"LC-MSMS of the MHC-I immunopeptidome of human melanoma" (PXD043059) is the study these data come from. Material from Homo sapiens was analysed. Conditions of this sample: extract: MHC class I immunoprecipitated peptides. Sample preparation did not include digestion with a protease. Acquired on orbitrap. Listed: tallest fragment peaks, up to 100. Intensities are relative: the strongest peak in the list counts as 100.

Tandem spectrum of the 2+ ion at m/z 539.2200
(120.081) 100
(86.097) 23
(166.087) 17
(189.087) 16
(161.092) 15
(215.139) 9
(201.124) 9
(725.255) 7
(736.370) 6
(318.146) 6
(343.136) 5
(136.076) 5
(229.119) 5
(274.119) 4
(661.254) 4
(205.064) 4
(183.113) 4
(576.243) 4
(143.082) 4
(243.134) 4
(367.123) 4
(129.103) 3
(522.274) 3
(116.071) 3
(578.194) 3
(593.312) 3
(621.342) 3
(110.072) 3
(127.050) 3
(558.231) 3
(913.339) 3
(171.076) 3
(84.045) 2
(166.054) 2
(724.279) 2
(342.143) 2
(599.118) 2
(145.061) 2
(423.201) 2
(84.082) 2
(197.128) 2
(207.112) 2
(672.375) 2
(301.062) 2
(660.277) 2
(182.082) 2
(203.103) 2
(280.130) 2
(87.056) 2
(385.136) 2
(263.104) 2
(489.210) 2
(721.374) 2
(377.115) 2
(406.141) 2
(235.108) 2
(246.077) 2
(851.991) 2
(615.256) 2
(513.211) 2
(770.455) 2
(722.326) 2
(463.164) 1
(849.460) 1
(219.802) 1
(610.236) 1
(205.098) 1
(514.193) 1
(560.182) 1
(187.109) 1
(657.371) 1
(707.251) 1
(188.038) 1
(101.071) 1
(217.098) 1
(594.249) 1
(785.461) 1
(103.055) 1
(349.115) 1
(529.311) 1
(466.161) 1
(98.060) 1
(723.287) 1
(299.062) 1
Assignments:
120.08: immonium F
166.09: y1
189.09: b2
161.09: a2
725.26: y8-NH3
318.15: b3-H2O
205.06: internal-GM[+15.9949]
576.24: b7-H2O
127.05: internal-GS-H2O
171.08: b2-H2O
724.28: y8-H2O
145.06: internal-GS
207.11: internal-SF-CO
280.13: y2
87.06: immonium N
263.10: y2-NH3
235.11: internal-SF
610.24: y6-H2O
205.10: internal-FG
217.10: internal-SF-H2O
594.25: b7
349.12: internal-GSGM[+15.9949]
723.29: b8-H2O
Candidate peptides:
- TSFGGSGM[+15.9949]GNF (0.90)
Modified residues: oxidation on M8
Molecular formula: C45H64N12O17S
Error: +2.0 ppm
Explained intensity: 52%
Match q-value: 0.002
From protein: DnaJ homolog subfamily B member 6 (DNAJB6, O75190)
Location: 178-188
Further peaks fit a co-eluting peptide: EVIDVVRTM[+15.9949]/2 at m/z 539.29, with y1 166.05, b2 229.12, y3 423.20, y4 522.27, y5 621.34, y6 736.37